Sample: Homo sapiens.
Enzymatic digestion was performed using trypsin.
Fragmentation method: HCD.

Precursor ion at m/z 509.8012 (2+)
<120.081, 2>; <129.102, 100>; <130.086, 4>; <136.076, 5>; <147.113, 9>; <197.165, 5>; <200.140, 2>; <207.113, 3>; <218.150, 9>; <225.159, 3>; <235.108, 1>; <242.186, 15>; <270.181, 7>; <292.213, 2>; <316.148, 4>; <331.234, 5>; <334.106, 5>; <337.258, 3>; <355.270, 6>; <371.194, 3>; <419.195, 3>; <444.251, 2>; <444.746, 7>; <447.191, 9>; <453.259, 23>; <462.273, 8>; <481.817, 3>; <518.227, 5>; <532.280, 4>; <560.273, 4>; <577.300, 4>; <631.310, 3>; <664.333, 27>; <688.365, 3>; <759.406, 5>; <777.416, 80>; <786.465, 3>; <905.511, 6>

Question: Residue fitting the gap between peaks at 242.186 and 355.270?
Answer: The spacing comes out at 113.084. That corresponds to leucine or isoleucine (L/I), residue mass 113.084.

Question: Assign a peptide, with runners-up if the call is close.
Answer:
  LKLSDMLAK | 0.99

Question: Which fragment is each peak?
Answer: 129.102 = y1-H2O | 777.416 = y7 | 664.333 = y6 | 453.259 = y8²⁺ | 242.186 = b2 | 447.191 = internal-LSDM | 218.150 = y2 | 147.113 = y1 | 462.273 = y4 | 444.746 = y8-NH3²⁺ | 355.270 = b3 | 905.511 = y8 | 331.234 = y3 | 334.106 = internal-SDM | 759.406 = y7-H2O | 560.273 = y5-NH3 | 316.148 = internal-LSD | 130.086 = y1-NH3 | 577.300 = y5 | 225.159 = b2-NH3 | 337.258 = b3-H2O | 688.365 = b6 | 444.251 = y8-H2O²⁺ | 200.140 = y2-H2O

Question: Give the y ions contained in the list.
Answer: y1, y2, y3, y4, y5, y6, y7 and y8.

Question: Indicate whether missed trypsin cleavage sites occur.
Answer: The count is 1, after K2.